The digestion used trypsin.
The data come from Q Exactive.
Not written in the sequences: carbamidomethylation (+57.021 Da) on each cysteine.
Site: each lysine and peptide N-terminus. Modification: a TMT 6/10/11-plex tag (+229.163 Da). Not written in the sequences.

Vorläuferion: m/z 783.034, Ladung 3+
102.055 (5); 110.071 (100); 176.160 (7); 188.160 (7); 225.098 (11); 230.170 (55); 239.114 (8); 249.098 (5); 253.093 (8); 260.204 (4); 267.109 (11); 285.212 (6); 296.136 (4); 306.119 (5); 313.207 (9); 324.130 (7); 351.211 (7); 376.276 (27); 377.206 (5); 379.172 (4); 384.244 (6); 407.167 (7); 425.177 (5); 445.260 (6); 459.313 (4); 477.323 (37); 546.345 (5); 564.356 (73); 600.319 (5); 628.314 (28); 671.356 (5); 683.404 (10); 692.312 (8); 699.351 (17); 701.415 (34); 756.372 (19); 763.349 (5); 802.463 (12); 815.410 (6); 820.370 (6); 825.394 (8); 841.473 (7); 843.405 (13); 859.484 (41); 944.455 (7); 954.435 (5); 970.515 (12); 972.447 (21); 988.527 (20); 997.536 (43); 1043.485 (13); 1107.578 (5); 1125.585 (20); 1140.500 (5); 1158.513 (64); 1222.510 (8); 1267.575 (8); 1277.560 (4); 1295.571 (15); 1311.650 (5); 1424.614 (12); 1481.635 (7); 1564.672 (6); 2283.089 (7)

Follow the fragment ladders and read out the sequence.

Precursor m/z = 783.034, charge = 3+, neutral mass = 2346.080 Da.

Start at 19.018 (water plus a proton) and follow the y series from the C-terminus:
y1 376.276: +357.258 = K(+229.16)
y2 477.323: +101.047 = T
y3 564.356: +87.033 = S
y4 701.415: +137.059 = H
y5 802.463: +101.048 = T
y6 859.484: +57.021 = G
y7 988.527: +129.043 = E
y8 1125.585: +137.058 = H
y 1311.650: +186.065 = a gap consistent with W, or A + D, or E + G
Taking the last y ion from MH+ leaves 1035.44 = a gap, left open

In the b series, reading runs from the N-terminus and begins at a proton (1.007):
b1 377.206: +376.199 = M(+15.99) with the terminal +229.16
b 692.312: +315.106 = a gap consistent with E + W
b 763.349: +71.037 = A
b 820.370: +57.021 = G
b 1222.510: +402.140 = a gap, left open

Given the precursor mass, the b ion at 820.370 and the y ion at 1311.650 break bonds that are 216.07 apart: a gap consistent with D + T, or E + S

Reading, N- to C-terminus: M[+15.9949](315.106 Da)AG(216.07 Da)(186.065 Da)HEGTHSTK (unresolved stretches are given as masses).

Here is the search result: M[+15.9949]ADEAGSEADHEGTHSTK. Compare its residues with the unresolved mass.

The gap of 315.106 is ADE, calculated 315.107.
The gap of 216.07 is SE, calculated 216.075.
The gap of 186.065 is AD, calculated 186.064.
Whole peptide: calculated 2346.080 Da, measured 2346.080.

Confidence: firm
Interpreted peaks: imm(E) 102.055, imm(H) 110.071, internal HS 225.098, intact tag 230.170, internal TH 239.114, internal HE-H2O 249.098, internal DH 253.093, internal HE 267.109, internal GTH 296.136, internal ADH 324.130, y4 2+ 351.211, y1 376.276, b1 377.206, b2-CH4SO 384.244, internal HEGT 425.177, y2-H2O 459.313, y2 477.323, y3-H2O 546.345, y3 564.356, b4-CH4SO 628.314, y4-H2O 683.404, b4 692.312, b5-CH4SO 699.351, y4 701.415, b6-CH4SO 756.372, b5 763.349, y5 802.463, b6 820.370, y6-H2O 841.473, b7-CH4SO 843.405, y6 859.484, y7-H2O 970.515, b8-CH4SO 972.447, y7 988.527, b9-CH4SO 1043.485, y8-H2O 1107.578, y8 1125.585, b10-CH4SO 1158.513, b10 1222.510, b11-CH4SO 1295.571, y10 1311.650, b12-CH4SO 1424.614, b13-CH4SO 1481.635